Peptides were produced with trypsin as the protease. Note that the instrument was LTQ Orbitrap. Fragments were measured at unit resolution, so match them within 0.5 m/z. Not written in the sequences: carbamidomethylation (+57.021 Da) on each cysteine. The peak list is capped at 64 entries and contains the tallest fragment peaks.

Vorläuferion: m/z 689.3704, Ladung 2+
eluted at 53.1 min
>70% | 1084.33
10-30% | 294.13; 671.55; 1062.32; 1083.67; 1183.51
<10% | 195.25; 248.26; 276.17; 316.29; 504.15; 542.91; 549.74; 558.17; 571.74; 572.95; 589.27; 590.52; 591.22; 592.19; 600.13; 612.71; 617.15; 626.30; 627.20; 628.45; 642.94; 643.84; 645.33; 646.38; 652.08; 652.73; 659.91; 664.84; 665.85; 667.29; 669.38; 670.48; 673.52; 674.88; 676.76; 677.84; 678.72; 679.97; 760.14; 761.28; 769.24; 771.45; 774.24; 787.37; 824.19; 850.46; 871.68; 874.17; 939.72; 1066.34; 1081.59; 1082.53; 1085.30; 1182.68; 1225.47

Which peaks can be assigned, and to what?
316.29: y_2 +YK[Label:13C(6)]
591.22: y_4 +CD
761.28: y_6 +AV
874.17: y_7 +I
1084.33: y_9 +PL
1183.51: y_10 +V
592.19: y_10²⁺
294.13: b_3 +GHV
617.15: b_6 +PLI
787.37: b_8 +AV
1062.32: b_10 +CD
276.17: b_3-H2O
670.48: b_7-H2O
679.97: parent-H2O²⁺
1085.30: y_9 isotope

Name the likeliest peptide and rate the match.
GHVPLIAVCDYK[Label:13C(6)]
Confidence: 0.99

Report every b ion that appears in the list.
b3, b6, b8 and b10.

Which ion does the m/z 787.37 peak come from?
The peak at m/z 787.37 belongs to b_8, i.e. the first 8 residues (GHVPLIAV), charge 1+.

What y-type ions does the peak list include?
y2, y4, y6, y7, y9 and y10.